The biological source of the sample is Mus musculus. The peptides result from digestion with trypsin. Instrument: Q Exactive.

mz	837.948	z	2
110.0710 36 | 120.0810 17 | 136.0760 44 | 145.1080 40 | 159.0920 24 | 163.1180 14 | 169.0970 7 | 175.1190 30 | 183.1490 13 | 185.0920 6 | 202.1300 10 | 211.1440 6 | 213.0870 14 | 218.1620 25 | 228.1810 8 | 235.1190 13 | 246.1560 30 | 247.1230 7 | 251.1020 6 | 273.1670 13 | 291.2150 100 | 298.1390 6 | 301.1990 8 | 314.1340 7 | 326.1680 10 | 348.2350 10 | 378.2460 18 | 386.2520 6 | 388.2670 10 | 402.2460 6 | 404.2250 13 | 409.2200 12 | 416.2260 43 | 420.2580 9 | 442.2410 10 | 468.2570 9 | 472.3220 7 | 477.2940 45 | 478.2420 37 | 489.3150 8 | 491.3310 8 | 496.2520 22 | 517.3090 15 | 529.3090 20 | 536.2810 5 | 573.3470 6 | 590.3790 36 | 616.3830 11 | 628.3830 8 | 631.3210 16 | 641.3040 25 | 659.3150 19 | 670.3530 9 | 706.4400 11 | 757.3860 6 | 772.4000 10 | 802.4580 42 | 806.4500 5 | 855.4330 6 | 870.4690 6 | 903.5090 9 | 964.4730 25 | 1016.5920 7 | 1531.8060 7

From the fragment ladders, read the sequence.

The precursor, m/z 837.948 with charge state 2+, has neutral mass 1673.881 Da.

y ladder from the C-terminus, baseline water + proton = 19.018:
y1 291.2150: +272.1972 = K(+144.10)
y2 477.2940: +186.0790 = W
y3 590.3790: +113.0850 = L/I
y5 802.4580: +212.0790 = a gap, perhaps D + P
y6 903.5090: +101.0510 = T
y7 1016.5920: +113.0830 = L/I
From: last y ion; to: whole peptide (MH+); difference: 658.30 = a gap (residues unknown)

Starting from a proton (1.007), the b series reads from the N-terminus:
b1 246.1560: +245.1487 = T with the terminal +144.10
b2 409.2200: +163.0640 = Y
b3 496.2520: +87.0320 = S
b4 659.3150: +163.0630 = Y
b5 772.4000: +113.0850 = L/I

What the steps support is (itraq4)-TYSYLT(212.0790 Da)LWK(itraq4); they leave the rest open. Each L may be isoleucine.

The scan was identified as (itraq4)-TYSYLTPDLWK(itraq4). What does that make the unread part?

Gap 212.0790 -> PD (212.080)
Peptide mass: 1673.891 Da (calculated).

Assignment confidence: high, 99%
Peak annotations:
136.08 Y immonium
145.11 whole tag
159.09 W immonium
185.09 int(PD-CO)
213.09 int(PD)
218.16 a1+
246.16 b1+
251.10 int(YS)
291.22 y1+
314.13 int(TPD)
409.22 b2+
468.26 a3+
477.29 y2+
478.24 b3-H2O+
496.25 b3+
573.35 y3-NH3+
590.38 y3+
631.32 a4+
641.30 b4-H2O+
659.32 b4+
772.40 b5+
802.46 y5+
855.43 b6-H2O+
903.51 y6+
1016.59 y7+